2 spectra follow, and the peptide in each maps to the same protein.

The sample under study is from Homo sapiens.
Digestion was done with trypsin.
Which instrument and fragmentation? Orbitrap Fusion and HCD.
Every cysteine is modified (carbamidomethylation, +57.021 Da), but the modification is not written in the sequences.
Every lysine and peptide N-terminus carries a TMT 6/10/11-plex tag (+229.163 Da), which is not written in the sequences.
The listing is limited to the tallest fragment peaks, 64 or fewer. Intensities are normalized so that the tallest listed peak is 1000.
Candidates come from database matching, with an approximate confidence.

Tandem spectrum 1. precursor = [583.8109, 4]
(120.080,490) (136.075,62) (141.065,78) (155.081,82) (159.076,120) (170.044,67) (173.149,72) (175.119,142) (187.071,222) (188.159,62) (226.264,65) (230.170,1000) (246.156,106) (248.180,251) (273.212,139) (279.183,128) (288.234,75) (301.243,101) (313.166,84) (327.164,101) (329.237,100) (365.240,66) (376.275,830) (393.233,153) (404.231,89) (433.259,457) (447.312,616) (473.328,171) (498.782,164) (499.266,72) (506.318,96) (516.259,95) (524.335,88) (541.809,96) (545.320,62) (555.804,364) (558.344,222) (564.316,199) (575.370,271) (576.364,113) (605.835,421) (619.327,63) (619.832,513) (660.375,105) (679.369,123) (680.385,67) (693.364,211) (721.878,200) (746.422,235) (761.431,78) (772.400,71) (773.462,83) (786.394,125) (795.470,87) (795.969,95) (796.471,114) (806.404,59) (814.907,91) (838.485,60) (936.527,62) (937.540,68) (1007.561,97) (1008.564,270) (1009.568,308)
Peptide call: YKDMNQFGEGEQAK
Probability: 99%
Ions assigned:
m/z 120.080: F immonium
m/z 136.075: Y immonium
m/z 159.076: internal-GE-28
m/z 187.071: internal-GE
m/z 230.170: intact tag
m/z 365.240: a1
m/z 376.275: y1
m/z 393.233: b1
m/z 433.259: b3^2+
m/z 447.312: y2
m/z 498.782: b4^2+
m/z 555.804: b5^2+
m/z 558.344: y3-17
m/z 575.370: y3
m/z 619.832: b6^2+
m/z 693.364: b7^2+
m/z 721.878: b8^2+
m/z 761.431: y5
m/z 786.394: b9^2+
m/z 814.907: b10^2+

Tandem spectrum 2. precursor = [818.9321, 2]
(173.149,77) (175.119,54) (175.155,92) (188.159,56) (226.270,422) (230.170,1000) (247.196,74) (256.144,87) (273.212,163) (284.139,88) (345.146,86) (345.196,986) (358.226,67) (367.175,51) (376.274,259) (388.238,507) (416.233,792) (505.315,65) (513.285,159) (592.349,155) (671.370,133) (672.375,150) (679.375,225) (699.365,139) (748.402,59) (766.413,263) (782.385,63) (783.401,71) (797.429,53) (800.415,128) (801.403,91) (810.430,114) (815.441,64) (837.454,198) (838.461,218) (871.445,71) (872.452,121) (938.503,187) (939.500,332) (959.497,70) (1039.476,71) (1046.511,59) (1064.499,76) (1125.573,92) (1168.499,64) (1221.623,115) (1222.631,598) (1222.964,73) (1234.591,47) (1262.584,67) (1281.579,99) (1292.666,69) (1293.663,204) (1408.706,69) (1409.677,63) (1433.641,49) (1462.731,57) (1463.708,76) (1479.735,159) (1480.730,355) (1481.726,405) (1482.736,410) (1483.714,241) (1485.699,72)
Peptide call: DAPWTASSSEK
Probability: 99%
Ions assigned:
m/z 230.170: intact tag
m/z 345.196: b1
m/z 376.274: y1
m/z 388.238: a2
m/z 416.233: b2
m/z 505.315: y2
m/z 513.285: b3
m/z 592.349: y3
m/z 671.370: a4
m/z 679.375: y4
m/z 699.365: b4
m/z 748.402: y5-18
m/z 766.413: y5
m/z 800.415: b5
m/z 837.454: y6
m/z 871.445: b6
m/z 938.503: y7
m/z 1221.623: y9
m/z 1292.666: y10

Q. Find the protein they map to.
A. Vigilin (HDLBP, Q00341).

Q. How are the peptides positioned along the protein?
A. YKDMNQFGEGEQAK (89-102), DAPWTASSSEK (1230-1240).

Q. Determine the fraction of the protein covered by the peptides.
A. That is 25 of 1268 residues, so 2%.